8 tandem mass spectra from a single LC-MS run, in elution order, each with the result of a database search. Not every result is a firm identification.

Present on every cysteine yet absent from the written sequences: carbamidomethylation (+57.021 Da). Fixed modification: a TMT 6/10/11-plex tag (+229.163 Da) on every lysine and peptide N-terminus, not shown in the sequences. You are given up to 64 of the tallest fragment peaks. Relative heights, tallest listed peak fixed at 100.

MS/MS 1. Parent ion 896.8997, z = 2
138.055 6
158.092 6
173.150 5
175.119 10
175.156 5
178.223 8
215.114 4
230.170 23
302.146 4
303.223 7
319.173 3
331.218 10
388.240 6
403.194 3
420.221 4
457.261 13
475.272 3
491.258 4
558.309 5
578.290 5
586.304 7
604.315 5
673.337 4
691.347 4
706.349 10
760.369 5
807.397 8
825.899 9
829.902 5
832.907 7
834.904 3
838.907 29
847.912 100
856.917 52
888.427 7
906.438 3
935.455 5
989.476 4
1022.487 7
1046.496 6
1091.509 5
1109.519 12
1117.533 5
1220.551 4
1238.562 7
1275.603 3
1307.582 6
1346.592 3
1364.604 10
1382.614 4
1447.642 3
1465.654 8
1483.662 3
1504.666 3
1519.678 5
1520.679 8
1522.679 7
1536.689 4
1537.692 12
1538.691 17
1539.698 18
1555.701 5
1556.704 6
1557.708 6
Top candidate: TGS[Phospho]ESSQTGASATSGR [possible]; or TGSESS[Phospho]QTGASATSGR [unlikely]; or TGSES[Phospho]SQTGASATSGR [unlikely]
Precursor neutral mass: 1791.785 Da
Peak annotations under the best match: 847.912 is parent-98^2 | 230.170 is intact tag | 457.261 is b3-98 | 1109.519 is y12 | 175.119 is y1 | 331.218 is b1 | 1364.604 is y15-98 | 706.349 is y8 | 807.397 is y9 | 586.304 is b4-98 | 1238.562 is y13 | 303.223 is a1 | 888.427 is b7-98 | 1022.487 is y11 | 158.092 is y1-17 | 388.240 is b2 | 1307.582 is y14-98 | 1046.496 is b9-98 | 1091.509 is y12-18 | 1117.533 is b10-98 | 935.455 is y10 | 760.369 is b6-98 | 578.290 is y6 | 673.337 is b5-98 | 491.258 is y5 | 302.146 is y3-17 | 1220.551 is y13-18 | 215.114 is y2-17 | 989.476 is b8-98 | 420.221 is y4 | 1275.603 is b12-98 | 319.173 is y3 | 403.194 is y4-17

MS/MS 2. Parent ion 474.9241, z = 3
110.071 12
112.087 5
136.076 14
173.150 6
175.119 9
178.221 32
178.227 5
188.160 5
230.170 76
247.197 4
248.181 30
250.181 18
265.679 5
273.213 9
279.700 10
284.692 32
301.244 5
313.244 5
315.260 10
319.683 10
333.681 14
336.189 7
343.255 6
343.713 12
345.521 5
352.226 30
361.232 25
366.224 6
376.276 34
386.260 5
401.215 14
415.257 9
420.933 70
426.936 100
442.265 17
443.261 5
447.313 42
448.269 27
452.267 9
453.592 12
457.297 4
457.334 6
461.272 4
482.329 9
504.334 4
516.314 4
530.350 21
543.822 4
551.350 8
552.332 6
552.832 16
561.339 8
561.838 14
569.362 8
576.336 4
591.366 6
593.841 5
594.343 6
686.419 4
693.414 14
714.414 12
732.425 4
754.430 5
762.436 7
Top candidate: IRS[Phospho]YM[Oxidation]AK [confident]
Molecular formula: C54[13C]8H106N13[15N]2O18PS
Bonds covered: 6 of 6
Precursor neutral mass: 1421.750 Da
Peak annotations: 230.170 is intact tag | 447.313 is y2 | 376.276 is y1 | 284.692 is b3-98^2 | 530.350 is y3-64 | 250.181 is b2^2 | 442.265 is parent-98^3 | 333.681 is b3^2 | 136.076 is imm(Y) | 693.414 is y4-64 | 453.592 is parent-64^3 | 315.260 is a1 | 482.329 is b2-17 | 366.224 is b4-98^2 | 343.255 is b1 | 594.343 is y3 | 112.087 is imm(R-17) | 576.336 is y3-18

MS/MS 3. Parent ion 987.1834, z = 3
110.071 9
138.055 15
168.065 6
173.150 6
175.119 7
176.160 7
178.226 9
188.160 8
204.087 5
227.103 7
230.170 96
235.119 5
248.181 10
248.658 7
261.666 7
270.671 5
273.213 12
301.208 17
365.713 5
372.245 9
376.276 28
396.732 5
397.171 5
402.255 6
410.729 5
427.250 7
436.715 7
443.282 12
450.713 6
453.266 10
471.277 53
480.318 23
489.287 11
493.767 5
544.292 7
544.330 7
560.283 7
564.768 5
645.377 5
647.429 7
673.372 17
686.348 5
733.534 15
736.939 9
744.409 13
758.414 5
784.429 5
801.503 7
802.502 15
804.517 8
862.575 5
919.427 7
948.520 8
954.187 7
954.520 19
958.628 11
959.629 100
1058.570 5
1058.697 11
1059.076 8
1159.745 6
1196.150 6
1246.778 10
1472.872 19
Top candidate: ATS[Phospho]PPHLDGTSNPESTVPEKK [confident]
Molecular formula: C117[13C]12H211N29[15N]3O44P
Bonds covered: 13 of 20
Precursor neutral mass: 2958.528 Da
Peak annotations: 959.629 is y4 | 230.170 is intact tag | 471.277 is b3-98 | 376.276 is y1 | 480.318 is y4^2 | 1472.872 is y9 | 954.520 is parent-98^3 | 301.208 is b1 | 733.534 is y2 | 273.213 is a1 | 1058.697 is y5 | 1246.778 is y7 | 736.939 is y9^2 | 110.071 is imm(H) | 227.103 is int PE | 544.292 is b9-98^2 | 560.283 is int PPHLD | 1159.745 is y6 | 450.713 is b6^2 | 402.255 is b2 | 1196.150 is y18^2 | 235.119 is int PH | 564.768 is b8^2 | 862.575 is y3

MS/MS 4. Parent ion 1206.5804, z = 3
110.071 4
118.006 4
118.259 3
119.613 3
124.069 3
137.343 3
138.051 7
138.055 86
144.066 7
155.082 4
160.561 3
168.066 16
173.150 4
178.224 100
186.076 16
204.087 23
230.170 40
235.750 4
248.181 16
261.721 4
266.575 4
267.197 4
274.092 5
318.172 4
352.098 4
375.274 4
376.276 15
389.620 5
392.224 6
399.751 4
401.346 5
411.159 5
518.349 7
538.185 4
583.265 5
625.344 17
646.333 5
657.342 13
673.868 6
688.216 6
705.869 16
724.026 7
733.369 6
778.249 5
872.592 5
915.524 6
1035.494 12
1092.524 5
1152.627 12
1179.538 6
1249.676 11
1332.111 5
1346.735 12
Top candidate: QNSSSSSQGSSSNSGGGSGIPQPPPGM[Oxidation]SFYAAK [probable]
Molecular formula: C145[13C]8H239N41[15N]2O56S
Bonds covered: 10 of 32
Precursor neutral mass: 3616.719 Da
Peak annotations: 230.170 is intact tag | 625.344 is y10-64^2 | 705.869 is y11^2 | 376.276 is y1 | 657.342 is y10^2 | 1035.494 is b8 | 1152.627 is y9-64 | 1346.735 is y11-64 | 1249.676 is y10-64 | 518.349 is y3 | 673.868 is y11-64^2 | 1179.538 is b10 | 915.524 is y6 | 733.369 is b5 | 646.333 is b4 | 1092.524 is b9

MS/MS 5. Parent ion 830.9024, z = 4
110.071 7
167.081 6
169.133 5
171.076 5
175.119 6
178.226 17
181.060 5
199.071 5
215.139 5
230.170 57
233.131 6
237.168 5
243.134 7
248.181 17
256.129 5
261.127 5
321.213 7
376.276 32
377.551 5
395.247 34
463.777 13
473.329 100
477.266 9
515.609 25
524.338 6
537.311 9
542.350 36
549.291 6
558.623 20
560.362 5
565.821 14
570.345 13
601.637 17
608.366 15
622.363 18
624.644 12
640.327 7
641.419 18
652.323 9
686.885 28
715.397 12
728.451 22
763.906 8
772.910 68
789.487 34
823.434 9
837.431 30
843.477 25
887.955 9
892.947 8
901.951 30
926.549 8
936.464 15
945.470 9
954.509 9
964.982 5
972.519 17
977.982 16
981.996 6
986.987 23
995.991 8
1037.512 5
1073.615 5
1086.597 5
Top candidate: SKDHFGLEGDEESTM[Oxidation]LEDSVS[Phospho]PK [confident]
Molecular formula: C130[13C]12H226N30[15N]3O53PS
Bonds covered: 15 of 22
Precursor neutral mass: 3319.580 Da
Peak annotations: 473.329 is y2 | 772.910 is b10^2 | 230.170 is intact tag | 542.350 is y3-98 | 395.247 is b3^2 | 789.487 is b3 | 376.276 is y1 | 901.951 is b12^2 | 837.431 is b11^2 | 686.885 is b8^2 | 843.477 is y6-98 | 515.609 is b10^3 | 986.987 is b14-18^2 | 728.451 is y5-98 | 558.623 is b11^3 | 641.419 is y4-98 | 622.363 is b7^2 | 601.637 is b12^3 | 972.519 is y7-98 | 936.464 is b13-18^2 | 565.821 is b6^2 | 463.777 is b4^2 | 715.397 is b9^2 | 537.311 is b5^2 | 945.470 is b13^2 | 477.266 is b9^3 | 995.991 is b14^2 | 892.947 is b12-18^2 | 763.906 is b10-18^2 | 926.549 is b4 | 321.213 is y4-98^2 | 110.071 is imm(H) | 640.327 is y3 | 243.134 is int LE | 233.131 is int M[Oxidation]L-28 | 237.168 is y2^2 | 1073.615 is b5 | 215.139 is int LE-28 | 261.127 is int M[Oxidation]L | 377.551 is b6^3

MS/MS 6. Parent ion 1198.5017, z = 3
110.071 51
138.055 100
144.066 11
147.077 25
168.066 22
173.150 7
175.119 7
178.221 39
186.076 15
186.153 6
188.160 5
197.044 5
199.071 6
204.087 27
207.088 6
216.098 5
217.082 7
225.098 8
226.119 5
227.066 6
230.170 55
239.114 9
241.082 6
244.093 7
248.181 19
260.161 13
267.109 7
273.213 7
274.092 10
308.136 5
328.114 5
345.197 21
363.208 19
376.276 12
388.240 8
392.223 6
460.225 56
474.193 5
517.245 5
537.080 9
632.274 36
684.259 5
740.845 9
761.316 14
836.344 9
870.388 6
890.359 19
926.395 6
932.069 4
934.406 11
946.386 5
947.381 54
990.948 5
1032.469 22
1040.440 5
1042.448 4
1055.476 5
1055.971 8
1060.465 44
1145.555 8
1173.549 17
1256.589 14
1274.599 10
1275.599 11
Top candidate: DDGDEEGLLTHS[Phospho]EEELEHSQDTDAEDGALQ [probable]; or DDGDEEGLLT[Phospho]HSEEELEHSQDTDAEDGALQ [unlikely]
Molecular formula: C139[13C]4H219N37[15N]O68P
Bonds covered: 12 of 29
Precursor neutral mass: 3592.483 Da
Peak annotations under the best match: 460.225 is b2 | 230.170 is intact tag | 947.381 is b7 | 110.071 is imm(H) | 1060.465 is b8 | 632.274 is b4 | 147.077 is y1 | 1032.469 is a8 | 345.197 is b1 | 890.359 is b6 | 1173.549 is b9 | 761.316 is b5 | 1256.589 is b10-18 | 260.161 is y2 | 1275.599 is b10 13C | 934.406 is b15-98^2 | 1274.599 is b10 | 239.114 is int TH | 740.845 is b12-98^2 | 1145.555 is a9 | 1055.971 is b17-98^2 13C | 225.098 is int HS | 244.093 is int QD | 267.109 is int EH | 217.082 is int DT | 207.088 is int HS-18 | 199.071 is int DT-18 | 990.948 is b16-98^2 | 517.245 is b3 | 216.098 is int SQ | 1055.476 is b17-98^2 | 1042.448 is b8-18

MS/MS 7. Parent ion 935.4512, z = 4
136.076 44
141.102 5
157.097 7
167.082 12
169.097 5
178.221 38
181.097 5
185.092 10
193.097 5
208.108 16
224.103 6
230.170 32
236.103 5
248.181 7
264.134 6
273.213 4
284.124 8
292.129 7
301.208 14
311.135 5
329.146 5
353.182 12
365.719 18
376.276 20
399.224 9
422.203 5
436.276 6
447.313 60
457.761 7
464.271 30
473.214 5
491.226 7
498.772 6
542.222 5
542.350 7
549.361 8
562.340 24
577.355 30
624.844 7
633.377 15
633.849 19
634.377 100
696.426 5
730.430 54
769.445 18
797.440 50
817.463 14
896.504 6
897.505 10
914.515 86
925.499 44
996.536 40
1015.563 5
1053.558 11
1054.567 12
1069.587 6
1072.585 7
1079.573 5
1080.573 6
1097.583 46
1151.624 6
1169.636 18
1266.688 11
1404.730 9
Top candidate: AYLGYQATPSGSSGSLSTSSSSS[Phospho]PPGTPSPADAK [unlikely]; or AYLGYQATPS[Phospho]GSSGSLSTSSSSSPPGTPSPADAK [unlikely]; or AYLGYQATPSGS[Phospho]SGSLSTSSSSSPPGTPSPADAK [unlikely]; or AYLGYQATPSGSSGS[Phospho]LSTSSSSSPPGTPSPADAK [unlikely]
Precursor neutral mass: 3737.776 Da
Peak annotations under the best match: 634.377 is b4 | 914.515 is y7 | 447.313 is y2 | 730.430 is y5 | 797.440 is b5 | 1097.583 is b8 | 925.499 is b6 | 136.076 is imm(Y) | 996.536 is b7 | 230.170 is intact tag | 464.271 is b2 | 577.355 is b3 | 562.340 is y3 | 376.276 is y1 | 633.849 is y11^2 | 769.445 is a5 | 1169.636 is y10 | 365.719 is y5^2 | 633.377 is y4 | 817.463 is y6 | 301.208 is b1 | 1054.567 is y9-18 | 353.182 is int PPGT | 167.082 is int PS-18 | 1266.688 is y11 | 185.092 is int PS | 897.505 is a6 | 284.124 is int PAD | 549.361 is a3 | 1072.585 is y9 | 292.129 is int YQ | 457.761 is y7^2 | 624.844 is y11-18^2 | 157.097 is int PS-28 | 1080.573 is b8-18 13C | 1151.624 is y10-18 | 264.134 is int YQ-28 | 436.276 is a2 | 896.504 is y7-18 | 1069.587 is a8 | 169.097 is int PA | 1079.573 is b8-18 | 329.146 is int PSGS | 141.102 is int PA-28 | 1015.563 is y8 | 273.213 is a1

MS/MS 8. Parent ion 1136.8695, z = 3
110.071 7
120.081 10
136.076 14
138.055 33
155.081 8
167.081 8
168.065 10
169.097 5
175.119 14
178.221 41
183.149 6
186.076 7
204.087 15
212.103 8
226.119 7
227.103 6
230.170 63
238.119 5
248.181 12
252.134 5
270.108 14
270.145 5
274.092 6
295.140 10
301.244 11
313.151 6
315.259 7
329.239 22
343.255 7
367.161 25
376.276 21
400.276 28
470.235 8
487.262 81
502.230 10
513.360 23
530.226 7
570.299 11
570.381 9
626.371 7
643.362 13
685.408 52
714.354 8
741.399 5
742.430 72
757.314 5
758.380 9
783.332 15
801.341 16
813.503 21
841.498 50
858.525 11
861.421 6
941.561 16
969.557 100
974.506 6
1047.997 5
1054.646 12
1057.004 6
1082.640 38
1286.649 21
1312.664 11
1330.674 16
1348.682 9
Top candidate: VALGDGVQLPPGDYSTT[Phospho]PGGTLFSTT[Phospho]PGGTR [unlikely]; or VALGDGVQLPPGDY[Phospho]STTPGGTLFSTT[Phospho]PGGTR [unlikely]; or VALGDGVQLPPGDYS[Phospho]TTPGGTLFSTT[Phospho]PGGTR [unlikely]; or VALGDGVQLPPGDYST[Phospho]TPGGTLFSTT[Phospho]PGGTR [unlikely]
Precursor neutral mass: 3407.587 Da
Peak annotations under the best match: 969.557 is b8 | 487.262 is y5 | 742.430 is b6 | 230.170 is intact tag | 685.408 is b5 | 841.498 is b7 | 1082.640 is b9 | 400.276 is b2 | 367.161 is int PPGD | 513.360 is b3 | 329.239 is b1 | 813.503 is a7 | 1330.674 is y14-98 | 941.561 is a8 | 136.076 is imm(Y) | 270.108 is int PGD | 175.119 is y1 | 1054.646 is a9 | 301.244 is a1 | 570.299 is y6-98 | 120.081 is imm(F) | 570.381 is b4 | 758.380 is y8-98 | 212.103 is int PGG | 470.235 is y5-17 | 155.081 is int PG | 530.226 is int PPGDY | 313.151 is int PGGT | 252.134 is int PPG

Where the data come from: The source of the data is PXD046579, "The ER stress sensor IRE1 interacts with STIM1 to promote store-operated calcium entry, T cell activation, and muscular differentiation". The origin of the sample is Mus musculus. Recorded for this sample: strain: mouse embryonic fibroblasts; material: cells; medium: 25 mM glucose medium; extract: Fe-NTA phosphopeptide enrichment; mixed genotypes: IRE1 knockout and IRE1 knockout with IRE1-HA re-expression. Proteolytic enzyme: trypsin. Fragmentation: HCD; instrument: Orbitrap Fusion Lumos.